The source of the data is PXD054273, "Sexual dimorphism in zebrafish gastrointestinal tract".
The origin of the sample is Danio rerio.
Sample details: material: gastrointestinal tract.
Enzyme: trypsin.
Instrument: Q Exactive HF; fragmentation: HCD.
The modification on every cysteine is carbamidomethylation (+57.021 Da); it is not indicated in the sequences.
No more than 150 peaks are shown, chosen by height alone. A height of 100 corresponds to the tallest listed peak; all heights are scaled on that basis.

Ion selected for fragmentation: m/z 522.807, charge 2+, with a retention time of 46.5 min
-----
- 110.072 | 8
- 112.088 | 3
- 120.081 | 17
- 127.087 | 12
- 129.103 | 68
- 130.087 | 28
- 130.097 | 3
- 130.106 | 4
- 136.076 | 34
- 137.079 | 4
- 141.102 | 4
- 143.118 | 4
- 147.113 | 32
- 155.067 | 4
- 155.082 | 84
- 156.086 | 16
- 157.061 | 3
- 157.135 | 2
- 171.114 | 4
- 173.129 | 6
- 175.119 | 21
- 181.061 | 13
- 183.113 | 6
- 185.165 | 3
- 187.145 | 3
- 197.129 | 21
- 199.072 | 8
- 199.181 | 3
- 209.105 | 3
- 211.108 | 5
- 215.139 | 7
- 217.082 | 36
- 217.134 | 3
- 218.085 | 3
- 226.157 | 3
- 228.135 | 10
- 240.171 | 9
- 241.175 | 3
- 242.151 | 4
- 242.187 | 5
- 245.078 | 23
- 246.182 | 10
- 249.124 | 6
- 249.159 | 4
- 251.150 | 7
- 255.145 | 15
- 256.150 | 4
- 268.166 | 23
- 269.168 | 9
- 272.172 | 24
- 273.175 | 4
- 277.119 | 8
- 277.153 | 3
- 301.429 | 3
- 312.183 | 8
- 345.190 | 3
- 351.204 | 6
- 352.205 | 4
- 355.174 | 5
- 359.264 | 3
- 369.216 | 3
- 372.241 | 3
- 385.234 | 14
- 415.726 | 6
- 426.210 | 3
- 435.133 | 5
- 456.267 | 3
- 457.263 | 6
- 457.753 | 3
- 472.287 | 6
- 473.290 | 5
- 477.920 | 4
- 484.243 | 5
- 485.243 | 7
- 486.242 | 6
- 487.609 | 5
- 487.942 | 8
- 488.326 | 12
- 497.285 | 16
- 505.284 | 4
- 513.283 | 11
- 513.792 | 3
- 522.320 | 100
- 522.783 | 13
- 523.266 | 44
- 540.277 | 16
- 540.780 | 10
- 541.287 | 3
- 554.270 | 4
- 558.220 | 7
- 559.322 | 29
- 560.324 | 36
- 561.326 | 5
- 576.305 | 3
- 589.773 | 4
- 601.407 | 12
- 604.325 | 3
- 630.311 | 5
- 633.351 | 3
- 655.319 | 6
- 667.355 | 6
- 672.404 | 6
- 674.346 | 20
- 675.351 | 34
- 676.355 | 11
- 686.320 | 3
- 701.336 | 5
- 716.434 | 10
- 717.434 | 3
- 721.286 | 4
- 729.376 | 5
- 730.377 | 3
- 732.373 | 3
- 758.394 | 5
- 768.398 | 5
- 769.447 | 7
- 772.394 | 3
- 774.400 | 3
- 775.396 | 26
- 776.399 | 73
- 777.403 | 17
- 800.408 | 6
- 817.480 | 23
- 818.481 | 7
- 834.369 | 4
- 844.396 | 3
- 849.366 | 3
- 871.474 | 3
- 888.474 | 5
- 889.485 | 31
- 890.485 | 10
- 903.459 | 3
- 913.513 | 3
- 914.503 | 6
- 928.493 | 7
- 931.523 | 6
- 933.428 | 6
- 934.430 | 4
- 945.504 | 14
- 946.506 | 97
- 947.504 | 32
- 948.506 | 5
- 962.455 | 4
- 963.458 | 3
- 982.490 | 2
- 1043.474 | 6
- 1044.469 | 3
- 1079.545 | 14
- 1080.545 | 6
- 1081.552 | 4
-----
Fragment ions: y1 +R = 175.119; y4 +SLI = 488.326; y5 +I = 601.407; y6 +D = 716.434; y7 +T = 817.480; y8 +N = 931.523; b2 +LN = 228.135; y8-H2O = 913.513; y8-NH3 = 914.503; y8-H2O^2+ = 457.263; y8-NH3^2+ = 457.753; b2-NH3 = 211.108; R-NH3 immonium = 112.088; y6 M+1 = 717.434; y7 M+1 = 818.481
Ranking:
1. LNTDISLIR [0.90]
Modifications: none
Bonds covered: 6 of 8
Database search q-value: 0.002
Protein: Negative elongation factor C/D (nelfcd, Q7ZVZ0)
Position in protein: 512-520
Observed mass: 1043.599 Da
Order not fixed by the main ion series: S6-I8